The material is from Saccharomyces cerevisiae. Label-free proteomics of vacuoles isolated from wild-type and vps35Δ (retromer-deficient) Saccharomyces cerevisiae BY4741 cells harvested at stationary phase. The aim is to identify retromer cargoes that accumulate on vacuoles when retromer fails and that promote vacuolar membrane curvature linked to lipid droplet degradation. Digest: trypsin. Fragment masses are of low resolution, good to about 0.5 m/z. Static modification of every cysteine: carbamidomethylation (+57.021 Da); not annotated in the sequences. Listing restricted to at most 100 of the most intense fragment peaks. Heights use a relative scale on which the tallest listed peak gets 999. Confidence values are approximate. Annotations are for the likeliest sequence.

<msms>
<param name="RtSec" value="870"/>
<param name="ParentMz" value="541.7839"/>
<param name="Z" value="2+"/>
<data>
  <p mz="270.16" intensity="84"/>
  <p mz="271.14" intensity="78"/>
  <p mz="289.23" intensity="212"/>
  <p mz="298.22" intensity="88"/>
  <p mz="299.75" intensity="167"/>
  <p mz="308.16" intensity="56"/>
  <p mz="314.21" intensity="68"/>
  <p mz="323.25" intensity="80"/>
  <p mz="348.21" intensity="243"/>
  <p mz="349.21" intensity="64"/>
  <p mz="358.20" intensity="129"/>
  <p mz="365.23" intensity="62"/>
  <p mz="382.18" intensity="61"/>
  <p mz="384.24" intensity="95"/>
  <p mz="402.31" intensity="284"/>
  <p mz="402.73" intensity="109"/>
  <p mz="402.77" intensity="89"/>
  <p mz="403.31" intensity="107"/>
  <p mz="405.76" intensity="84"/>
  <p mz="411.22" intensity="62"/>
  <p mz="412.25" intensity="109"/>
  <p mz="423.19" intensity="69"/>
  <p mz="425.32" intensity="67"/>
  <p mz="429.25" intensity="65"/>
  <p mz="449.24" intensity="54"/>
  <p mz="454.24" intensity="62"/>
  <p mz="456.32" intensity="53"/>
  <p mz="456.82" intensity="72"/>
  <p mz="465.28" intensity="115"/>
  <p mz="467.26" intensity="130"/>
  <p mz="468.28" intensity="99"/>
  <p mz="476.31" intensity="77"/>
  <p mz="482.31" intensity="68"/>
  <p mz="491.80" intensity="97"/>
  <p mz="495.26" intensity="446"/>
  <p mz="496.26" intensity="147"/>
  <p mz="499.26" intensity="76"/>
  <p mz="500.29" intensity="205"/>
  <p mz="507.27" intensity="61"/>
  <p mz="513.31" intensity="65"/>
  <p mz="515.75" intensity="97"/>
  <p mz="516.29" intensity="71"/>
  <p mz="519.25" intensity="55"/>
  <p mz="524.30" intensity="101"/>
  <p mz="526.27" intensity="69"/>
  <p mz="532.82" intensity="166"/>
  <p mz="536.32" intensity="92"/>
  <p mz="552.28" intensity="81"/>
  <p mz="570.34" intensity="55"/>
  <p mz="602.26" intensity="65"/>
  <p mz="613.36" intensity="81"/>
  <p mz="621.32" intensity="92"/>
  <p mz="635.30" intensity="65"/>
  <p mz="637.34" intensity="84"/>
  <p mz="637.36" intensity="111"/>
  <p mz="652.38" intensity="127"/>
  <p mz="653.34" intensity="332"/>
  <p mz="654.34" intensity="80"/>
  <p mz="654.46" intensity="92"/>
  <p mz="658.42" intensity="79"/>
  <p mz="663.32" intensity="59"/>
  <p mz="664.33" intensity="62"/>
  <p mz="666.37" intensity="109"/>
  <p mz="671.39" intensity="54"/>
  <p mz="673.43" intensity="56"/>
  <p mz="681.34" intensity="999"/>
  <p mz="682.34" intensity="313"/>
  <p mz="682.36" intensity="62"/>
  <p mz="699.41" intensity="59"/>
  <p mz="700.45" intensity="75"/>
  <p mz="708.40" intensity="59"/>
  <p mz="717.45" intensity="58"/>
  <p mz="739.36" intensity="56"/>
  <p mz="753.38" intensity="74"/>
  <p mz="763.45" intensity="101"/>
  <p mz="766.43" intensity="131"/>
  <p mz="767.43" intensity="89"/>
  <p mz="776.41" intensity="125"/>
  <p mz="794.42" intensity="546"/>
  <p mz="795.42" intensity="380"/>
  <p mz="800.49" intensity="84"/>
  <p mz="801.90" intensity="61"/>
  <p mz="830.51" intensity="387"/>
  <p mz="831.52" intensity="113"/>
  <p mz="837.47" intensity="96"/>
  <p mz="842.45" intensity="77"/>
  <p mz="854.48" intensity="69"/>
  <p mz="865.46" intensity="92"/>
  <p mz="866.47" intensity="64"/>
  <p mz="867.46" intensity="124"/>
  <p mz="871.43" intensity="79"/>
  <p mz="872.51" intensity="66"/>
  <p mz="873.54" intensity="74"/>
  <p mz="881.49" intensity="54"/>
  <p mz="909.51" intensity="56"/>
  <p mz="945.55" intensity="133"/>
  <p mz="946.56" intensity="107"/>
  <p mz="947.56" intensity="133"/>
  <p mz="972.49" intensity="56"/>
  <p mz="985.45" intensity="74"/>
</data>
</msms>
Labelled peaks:
m/z 289.23: y3
m/z 402.31: y4
m/z 717.45: y6
m/z 830.51: y7
m/z 945.55: y8
m/z 495.26: b4
m/z 681.34: b5
m/z 794.42: b6
m/z 865.46: b7
m/z 699.41: y6-H2O
m/z 700.45: y6-NH3
m/z 348.21: b3-H2O
m/z 663.32: b5-H2O
m/z 776.41: b6-H2O
m/z 467.26: a4
m/z 766.43: a6
m/z 837.47: a7
m/z 532.82: prec-H2O 2+
m/z 496.26: b4 iso1
m/z 682.34: b5 iso1
m/z 831.52: y7 iso1
m/z 866.47: b7 iso1
Candidates, best first:
1) HDLEWIAAK 99%
Monoisotopic mass: 1081.5556 Da; Matched intensity: 41%; Bond coverage: 7 of 8; Source protein: Alpha-mannosidase (AMS1, P22855); Protein's organism: Saccharomyces cerevisiae; Neutral mass: 1081.553 Da; Termini: one end was not made by the enzyme